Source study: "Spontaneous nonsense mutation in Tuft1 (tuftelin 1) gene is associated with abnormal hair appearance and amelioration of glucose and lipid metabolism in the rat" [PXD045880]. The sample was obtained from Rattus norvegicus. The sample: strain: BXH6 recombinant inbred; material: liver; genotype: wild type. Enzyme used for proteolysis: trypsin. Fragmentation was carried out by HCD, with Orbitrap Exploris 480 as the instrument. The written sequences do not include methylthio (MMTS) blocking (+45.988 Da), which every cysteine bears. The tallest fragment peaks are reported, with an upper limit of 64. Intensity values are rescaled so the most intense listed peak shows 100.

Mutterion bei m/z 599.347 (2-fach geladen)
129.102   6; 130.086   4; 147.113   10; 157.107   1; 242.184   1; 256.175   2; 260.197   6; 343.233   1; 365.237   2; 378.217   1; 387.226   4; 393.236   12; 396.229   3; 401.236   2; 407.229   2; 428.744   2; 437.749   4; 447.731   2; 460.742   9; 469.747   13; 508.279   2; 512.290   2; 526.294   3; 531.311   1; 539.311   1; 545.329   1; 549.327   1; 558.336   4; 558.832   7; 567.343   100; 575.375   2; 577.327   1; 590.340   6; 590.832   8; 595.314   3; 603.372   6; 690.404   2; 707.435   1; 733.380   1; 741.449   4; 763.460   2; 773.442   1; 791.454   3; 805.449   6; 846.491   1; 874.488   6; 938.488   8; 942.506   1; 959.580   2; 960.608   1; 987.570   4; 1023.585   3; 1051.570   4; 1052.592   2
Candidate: RVHPISTM[+15.9949]IK
Reliability: secure, 99%
Explained intensity: 86%
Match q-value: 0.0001
Measured neutral mass: 1196.679 Da
Fragment matches: precursor-CH4SO²⁺ (567.343), b8²⁺ (469.747), b3 (393.236), y1 (147.113), b8-H2O²⁺ (460.742), precursor-NH3²⁺ (590.832), b8 (938.488), y7 (805.449), y2 (260.197), b5 (603.372), y1-H2O (129.102), b8-CH4SO (874.488), precursor-H2O²⁺ (590.340), b7-H2O²⁺ (387.226), b9 (1051.570), y7-CH4SO (741.449), b9-CH4SO (987.570), y1-NH3 (130.086), b7²⁺ (396.229), y5 (595.314), b7 (791.454), b9²⁺ (526.294), b6 (690.404), a5 (575.375), y3 (407.229), y4 (508.279), a3 (365.237), y9-H2O²⁺ (512.290), b2 (256.175), a7 (763.460), b7-H2O (773.442), y3-CH4SO (343.233), y5-CH4SO (531.311), y8 (942.506)